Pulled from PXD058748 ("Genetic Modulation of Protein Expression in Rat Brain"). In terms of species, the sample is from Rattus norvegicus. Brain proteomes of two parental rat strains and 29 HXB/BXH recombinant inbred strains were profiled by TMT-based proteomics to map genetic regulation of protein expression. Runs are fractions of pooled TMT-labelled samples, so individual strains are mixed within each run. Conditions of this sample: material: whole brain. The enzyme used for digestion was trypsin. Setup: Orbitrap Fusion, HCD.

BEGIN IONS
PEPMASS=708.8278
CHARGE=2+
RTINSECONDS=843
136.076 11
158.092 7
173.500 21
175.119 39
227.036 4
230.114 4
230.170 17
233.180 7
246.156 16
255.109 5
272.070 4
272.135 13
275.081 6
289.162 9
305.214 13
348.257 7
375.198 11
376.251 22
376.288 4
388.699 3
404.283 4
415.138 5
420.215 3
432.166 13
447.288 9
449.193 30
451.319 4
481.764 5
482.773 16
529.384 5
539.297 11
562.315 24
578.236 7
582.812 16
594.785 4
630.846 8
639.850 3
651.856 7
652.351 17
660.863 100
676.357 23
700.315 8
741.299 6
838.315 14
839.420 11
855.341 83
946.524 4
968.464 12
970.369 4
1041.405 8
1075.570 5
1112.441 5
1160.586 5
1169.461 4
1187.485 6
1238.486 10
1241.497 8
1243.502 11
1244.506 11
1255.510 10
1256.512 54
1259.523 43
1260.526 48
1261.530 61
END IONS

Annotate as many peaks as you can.
y_1 at 175.119, y_2 at 289.162, y_3 at 449.193, y_4 at 578.236, y_5 at 741.299, y_6 at 855.341, y_7 at 970.369, y_8 at 1041.405, b_1 at 376.251, b_2 at 447.288, b_3 at 562.315, b_4 at 676.357, b_5 at 839.420, b_6 at 968.464, y_1-NH3 at 158.092, y_2-NH3 at 272.135, y_3-NH3 at 432.166, y_6-NH3 at 838.315, a_1 at 348.257, parent-NH3++ at 700.315, immonium Y at 136.076, whole tag at 305.214

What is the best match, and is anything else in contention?
[TMTpro]-AADNYEC[Carbamidomethyl]NR
Probability: 99%
Not ruled out: none

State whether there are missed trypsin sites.
Missed sites: 0.